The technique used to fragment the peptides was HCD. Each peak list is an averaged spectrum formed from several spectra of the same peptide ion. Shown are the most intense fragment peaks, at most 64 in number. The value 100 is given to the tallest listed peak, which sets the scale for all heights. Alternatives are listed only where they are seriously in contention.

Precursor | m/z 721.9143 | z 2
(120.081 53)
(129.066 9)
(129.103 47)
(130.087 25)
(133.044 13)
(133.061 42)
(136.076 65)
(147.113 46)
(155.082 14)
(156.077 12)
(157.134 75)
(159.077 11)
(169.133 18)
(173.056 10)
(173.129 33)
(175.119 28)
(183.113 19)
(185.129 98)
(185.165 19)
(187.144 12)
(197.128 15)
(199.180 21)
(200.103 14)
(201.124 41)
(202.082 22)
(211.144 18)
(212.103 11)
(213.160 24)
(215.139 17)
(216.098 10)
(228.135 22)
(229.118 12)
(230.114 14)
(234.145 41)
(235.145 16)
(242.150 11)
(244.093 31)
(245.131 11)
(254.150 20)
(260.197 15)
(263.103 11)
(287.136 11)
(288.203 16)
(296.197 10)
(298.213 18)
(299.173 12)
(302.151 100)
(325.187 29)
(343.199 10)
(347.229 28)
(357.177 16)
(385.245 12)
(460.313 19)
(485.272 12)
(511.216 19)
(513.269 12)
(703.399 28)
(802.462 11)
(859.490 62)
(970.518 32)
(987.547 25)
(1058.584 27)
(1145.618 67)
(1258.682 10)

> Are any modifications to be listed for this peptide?
None to report.

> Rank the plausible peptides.
1. ALISAQGVNEIISK - 99%

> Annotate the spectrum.
| m/z | ion |
|---|---|
| 185.129 | b2 |
| 157.134 | a2 |
| 1145.618 | y11 |
| 859.490 | y8 |
| 129.103 | y1-H2O |
| 147.113 | y1 |
| 234.145 | y2 |
| 970.518 | y9-NH3 |
| 703.399 | y6 |
| 347.229 | y3 |
| 1058.584 | y10 |
| 130.087 | y1-NH3 |
| 987.547 | y9 |
| 460.313 | y4 |
| 298.213 | b3 |
| 235.145 | y2 isotope |
| 357.177 | internal NEI |
| 385.245 | b4 |
| 485.272 | y9-H2O^2+ |
| 802.462 | y7 |
| 287.136 | internal SAQ |